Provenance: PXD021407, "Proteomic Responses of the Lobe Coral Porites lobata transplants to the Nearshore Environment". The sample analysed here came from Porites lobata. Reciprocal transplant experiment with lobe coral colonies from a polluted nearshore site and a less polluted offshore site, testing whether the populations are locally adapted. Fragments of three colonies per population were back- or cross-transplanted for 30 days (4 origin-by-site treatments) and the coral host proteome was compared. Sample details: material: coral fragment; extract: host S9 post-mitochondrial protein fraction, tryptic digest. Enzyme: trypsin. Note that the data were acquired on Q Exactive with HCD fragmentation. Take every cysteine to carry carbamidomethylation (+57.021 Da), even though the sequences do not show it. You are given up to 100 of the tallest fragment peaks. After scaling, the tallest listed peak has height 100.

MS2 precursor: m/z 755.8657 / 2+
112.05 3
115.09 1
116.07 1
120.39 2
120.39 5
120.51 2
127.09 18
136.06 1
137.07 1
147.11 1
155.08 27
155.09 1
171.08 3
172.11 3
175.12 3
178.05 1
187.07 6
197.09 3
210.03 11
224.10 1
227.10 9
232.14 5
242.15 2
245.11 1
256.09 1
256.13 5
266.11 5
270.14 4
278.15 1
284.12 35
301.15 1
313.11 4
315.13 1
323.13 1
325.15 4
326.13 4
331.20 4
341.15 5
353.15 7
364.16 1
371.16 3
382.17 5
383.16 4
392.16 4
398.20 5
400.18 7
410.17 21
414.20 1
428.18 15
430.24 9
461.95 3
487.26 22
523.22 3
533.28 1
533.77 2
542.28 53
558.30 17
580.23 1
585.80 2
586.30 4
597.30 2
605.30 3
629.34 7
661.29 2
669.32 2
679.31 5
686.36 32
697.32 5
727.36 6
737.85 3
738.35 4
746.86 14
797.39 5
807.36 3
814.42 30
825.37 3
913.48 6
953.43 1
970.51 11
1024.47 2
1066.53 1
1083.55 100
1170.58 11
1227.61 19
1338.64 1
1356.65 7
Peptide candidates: {"GPEGSP[Oxidation]GVQGAAGPTGR": "fairly confident"}
Mods: oxidation on P6; Molecular formula: C61H99N21O24; Calculated monoisotopic mass: 1509.7172 Da; Mass error: -0.2 ppm; Intensity explained: 85%; Backbone bonds with an ion: 15 of 16; Protein: Fibrillar collagen NC1 domain-containing protein (PLOB_00010173, A0ABN8QRL2); Residues: 312-328; Species: Porites lobata; Precursor neutral mass: 1509.717 Da; Residues whose order the peaks leave open: P14-T15
Fragment matches: [(127.09, "a2"), (137.07, "b2-H2O"), (155.08, "b2"), (171.08, "internal-P[Oxidation]G"), (175.12, "y1"), (187.07, "internal-EG"), (227.10, "internal-PE"), (232.14, "y2"), (256.13, "a3"), (266.11, "b3-H2O"), (270.14, "internal-P[Oxidation]GV"), (284.12, "b3"), (315.13, "internal-GSP[Oxidation]G"), (323.13, "b4-H2O"), (341.15, "b4"), (371.16, "internal-PEGS"), (398.20, "internal-P[Oxidation]GVQ"), (400.18, "a5"), (410.17, "b5-H2O"), (428.18, "b5"), (430.24, "y4"), (487.26, "y5"), (523.22, "b6-H2O"), (533.28, "y12-H2O 2+"), (533.77, "y12-NH3 2+"), (542.28, "y12 2+"), (558.30, "y6"), (580.23, "b7-H2O"), (585.80, "y13 2+"), (605.30, "y14-H2O 2+"), (629.34, "y7"), (669.32, "a8"), (679.31, "b8-H2O"), (686.36, "y8"), (697.32, "b8"), (727.36, "y16 2+"), (746.86, "prec-H2O 2+"), (797.39, "y9-NH3"), (807.36, "b9-H2O"), (814.42, "y9"), (825.37, "b9"), (913.48, "y10"), (953.43, "b11"), (970.51, "y11"), (1024.47, "b12"), (1066.53, "y12-NH3"), (1083.55, "y12"), (1170.58, "y13"), (1227.61, "y14"), (1338.64, "y15-H2O"), (1356.65, "y15")]